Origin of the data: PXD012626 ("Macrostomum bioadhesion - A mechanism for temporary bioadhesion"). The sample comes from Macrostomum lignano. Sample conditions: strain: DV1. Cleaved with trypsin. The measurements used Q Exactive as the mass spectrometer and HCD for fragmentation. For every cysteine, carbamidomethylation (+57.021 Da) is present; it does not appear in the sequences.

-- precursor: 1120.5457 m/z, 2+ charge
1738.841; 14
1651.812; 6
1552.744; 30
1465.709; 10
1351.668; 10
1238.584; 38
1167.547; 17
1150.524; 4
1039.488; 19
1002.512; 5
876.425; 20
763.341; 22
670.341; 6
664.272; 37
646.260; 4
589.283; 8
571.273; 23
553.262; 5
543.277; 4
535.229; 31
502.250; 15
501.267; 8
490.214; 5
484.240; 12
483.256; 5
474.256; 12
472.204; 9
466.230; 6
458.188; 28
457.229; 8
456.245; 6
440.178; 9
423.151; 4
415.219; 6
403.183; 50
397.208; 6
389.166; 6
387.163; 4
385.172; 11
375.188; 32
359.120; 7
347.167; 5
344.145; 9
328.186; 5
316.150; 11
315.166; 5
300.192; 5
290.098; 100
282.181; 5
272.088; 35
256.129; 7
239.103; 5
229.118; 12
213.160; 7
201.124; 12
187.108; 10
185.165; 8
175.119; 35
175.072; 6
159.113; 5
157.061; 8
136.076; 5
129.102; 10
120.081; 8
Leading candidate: SSDLVSVSNLAQYLVEMGGDR
Reliability: almost certain
Alternative assignments: none close
Modifications: none | Chemical formula: C94H154N26O35S | Monoisotopic mass: 2239.0791 Da | Precursor mass error: -1.0 ppm | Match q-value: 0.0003 | Precursor neutral mass: 2239.077 Da | Residues whose order the peaks leave open: M17-G18, G19-D20
Fragment ions:
175.119 → y1
347.167 → y3
535.229 → y5
664.272 → y6
763.341 → y7
876.425 → y8
1039.488 → y9
1167.547 → y10
1238.584 → y11
1351.668 → y12
1465.709 → y13
1552.744 → y14
1651.812 → y15
1738.841 → y16
175.072 → b2
290.098 → b3
403.183 → b4
502.250 → b5
589.283 → b6
1002.512 → b10
387.163 → y4-NH3
646.260 → y6-H2O
1150.524 → y10-NH3
157.061 → b2-H2O
272.088 → b3-H2O
385.172 → b4-H2O
484.240 → b5-H2O
571.273 → b6-H2O
670.341 → b7-H2O
375.188 → a4
474.256 → a5
159.113 → int. VS-CO
185.165 → int. LV-CO
187.108 → int. VS
201.124 → int. DL-CO
213.160 → int. LV
229.118 → int. DL
282.181 → int. LVS-H2O
300.192 → int. LVS
315.166 → int. SNL
316.150 → int. SDL
328.186 → int. DLV
415.219 → int. SDLV
136.076 → immonium Y